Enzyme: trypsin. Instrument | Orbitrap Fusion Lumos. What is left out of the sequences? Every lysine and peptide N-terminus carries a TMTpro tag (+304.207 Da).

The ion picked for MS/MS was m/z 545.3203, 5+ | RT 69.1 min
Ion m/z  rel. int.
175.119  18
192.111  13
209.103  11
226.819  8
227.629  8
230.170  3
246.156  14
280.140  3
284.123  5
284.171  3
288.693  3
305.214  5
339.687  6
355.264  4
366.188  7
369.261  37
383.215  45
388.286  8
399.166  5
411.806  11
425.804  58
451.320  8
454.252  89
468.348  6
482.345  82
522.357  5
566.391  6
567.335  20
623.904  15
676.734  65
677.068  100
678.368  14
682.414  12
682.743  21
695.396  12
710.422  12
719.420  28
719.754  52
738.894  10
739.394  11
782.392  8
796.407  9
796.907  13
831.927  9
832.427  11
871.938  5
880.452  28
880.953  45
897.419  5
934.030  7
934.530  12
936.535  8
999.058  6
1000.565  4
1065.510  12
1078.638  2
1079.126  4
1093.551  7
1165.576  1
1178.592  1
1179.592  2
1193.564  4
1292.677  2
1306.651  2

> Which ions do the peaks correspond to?
175.119  y1
246.156  y2
383.215  y3
192.111  y3++
454.252  y4
227.629  y4++
567.335  y5
284.171  y5++
695.396  y6
1093.551  y9
738.894  y12++
796.407  y13++
831.927  y14++
880.452  y15++
369.261  b1++
425.804  b2++
482.345  b3++
566.391  b5++
623.904  b6++
676.734  b12+++
719.420  b13+++
366.188  y3-NH3
678.368  y6-NH3
339.687  y6-NH3++
871.938  y15-NH3++
522.357  b4-NH3++
209.103  int(AH)
280.140  int(AHA)
284.123  int(PAD)
399.166  int(PWD)
305.214  tag ion
677.068  b12+++ isotope
719.754  b13+++ isotope
739.394  y12++ isotope
796.907  y13++ isotope
832.427  y14++ isotope
880.953  y15++ isotope

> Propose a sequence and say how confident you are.
KILPADNLRPWDQIAHAR (almost certain, 99%)

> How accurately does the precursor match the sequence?
The calculated value is m/z 545.3210, and the resulting error is -1.3 ppm.

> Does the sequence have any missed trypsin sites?
Missed after K1; count 1.

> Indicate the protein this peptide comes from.
Uncharacterized protein (Bd2498, Q6MKA8), residues 123 to 140.